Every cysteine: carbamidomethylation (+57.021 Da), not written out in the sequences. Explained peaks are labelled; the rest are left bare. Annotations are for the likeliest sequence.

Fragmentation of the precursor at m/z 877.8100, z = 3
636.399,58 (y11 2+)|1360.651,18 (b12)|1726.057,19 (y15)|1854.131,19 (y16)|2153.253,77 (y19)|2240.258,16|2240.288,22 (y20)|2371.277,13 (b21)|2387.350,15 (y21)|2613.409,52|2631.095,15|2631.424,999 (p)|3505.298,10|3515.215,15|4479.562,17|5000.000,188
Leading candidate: EDFSPSDKPPFLPPHLLNIILNK
Est. probability: 90%
Modifications: none
Formula: C124H191N29O34
Precursor mass error: -1.0 ppm
Share of listed intensity explained: 80%
Measured neutral mass: 2630.408 Da
Residues the ladder does not order: E1-D2, P5-D7, P9-L12, P13-L21, N22-K23

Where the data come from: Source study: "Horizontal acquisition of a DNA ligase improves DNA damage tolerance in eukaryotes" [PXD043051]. organism=Adineta vaga. Conditions of this sample: material: whole animal soluble protein extract. Protein cleavage by trypsin. Run on timsTOF Pro.